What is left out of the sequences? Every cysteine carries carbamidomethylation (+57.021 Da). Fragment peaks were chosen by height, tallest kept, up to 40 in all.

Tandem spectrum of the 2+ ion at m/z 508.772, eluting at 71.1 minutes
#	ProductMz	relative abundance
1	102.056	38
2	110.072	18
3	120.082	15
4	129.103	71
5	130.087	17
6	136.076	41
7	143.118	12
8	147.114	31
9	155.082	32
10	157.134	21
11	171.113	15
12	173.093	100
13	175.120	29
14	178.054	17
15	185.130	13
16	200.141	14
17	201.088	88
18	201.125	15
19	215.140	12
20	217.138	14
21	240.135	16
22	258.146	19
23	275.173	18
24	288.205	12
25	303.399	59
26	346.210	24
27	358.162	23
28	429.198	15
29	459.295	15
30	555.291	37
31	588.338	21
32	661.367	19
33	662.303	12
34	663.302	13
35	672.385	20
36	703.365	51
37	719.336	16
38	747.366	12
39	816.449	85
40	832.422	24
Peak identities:
- 147.114: y1 +K
- 275.173: y2 +Q
- 346.210: y3 +A
- 459.295: y4 +L
- 588.338: y5 +E
- 703.365: y6 +D
- 816.449: y7 +L
- 201.088: b2 +AE
- 429.198: b4 +LD
- 129.103: y1-H2O
- 130.087: y1-NH3
- 258.146: y2-NH3
- 173.093: a2
- 157.134: int LA-CO
- 185.130: int LA
- 358.162: int ELD
- 102.056: immonium E
Proposed peptide: AELDELAQK
Probability: 0.99
Modifications: none; Molecular formula: C43H73N11O17; Cleavages seen: 7 of 8; Neutral mass: 1015.529 Da; Order taken from the database: A1-E2

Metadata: Sample organism: Drosophila melanogaster. Proteins were cut into peptides with trypsin. The fragmentation method was HCD.